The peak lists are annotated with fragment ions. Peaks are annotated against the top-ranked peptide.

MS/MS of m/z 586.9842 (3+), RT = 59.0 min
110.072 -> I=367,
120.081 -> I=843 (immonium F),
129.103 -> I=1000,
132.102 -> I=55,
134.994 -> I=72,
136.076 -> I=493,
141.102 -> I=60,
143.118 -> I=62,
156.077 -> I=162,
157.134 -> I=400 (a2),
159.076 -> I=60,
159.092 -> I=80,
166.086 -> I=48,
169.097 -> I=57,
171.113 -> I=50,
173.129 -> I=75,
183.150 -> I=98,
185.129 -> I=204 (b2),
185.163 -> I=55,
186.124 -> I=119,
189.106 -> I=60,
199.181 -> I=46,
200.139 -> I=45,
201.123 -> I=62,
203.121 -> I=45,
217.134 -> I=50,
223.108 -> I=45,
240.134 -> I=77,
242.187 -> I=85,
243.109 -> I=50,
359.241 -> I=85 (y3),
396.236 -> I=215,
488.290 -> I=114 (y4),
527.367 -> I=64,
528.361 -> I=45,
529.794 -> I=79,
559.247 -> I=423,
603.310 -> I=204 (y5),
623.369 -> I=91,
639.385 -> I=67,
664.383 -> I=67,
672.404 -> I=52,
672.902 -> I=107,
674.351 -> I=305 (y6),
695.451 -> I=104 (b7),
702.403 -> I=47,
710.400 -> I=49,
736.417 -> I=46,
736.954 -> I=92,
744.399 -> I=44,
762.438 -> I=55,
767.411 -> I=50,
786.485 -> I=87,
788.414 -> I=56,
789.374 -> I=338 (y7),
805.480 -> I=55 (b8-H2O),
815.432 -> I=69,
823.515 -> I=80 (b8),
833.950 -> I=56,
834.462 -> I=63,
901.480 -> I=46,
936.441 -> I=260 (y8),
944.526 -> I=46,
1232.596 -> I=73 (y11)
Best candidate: ALLKTPAQFDADELRA
Certainty: 0.99
Mods: none | Chemical formula: C78H127N21O25 | Calculated mass: 1757.9312 Da | Share of listed intensity explained: 36% | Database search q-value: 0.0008 | Species: Homo sapiens

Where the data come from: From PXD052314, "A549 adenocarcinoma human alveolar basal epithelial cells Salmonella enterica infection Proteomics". The study covers Escherichia coli and Homo sapiens. Experimental condition: strain: A549; material: cells. Enzyme: none (no digestion step). Instrument and fragmentation method: Orbitrap Exploris 480, HCD.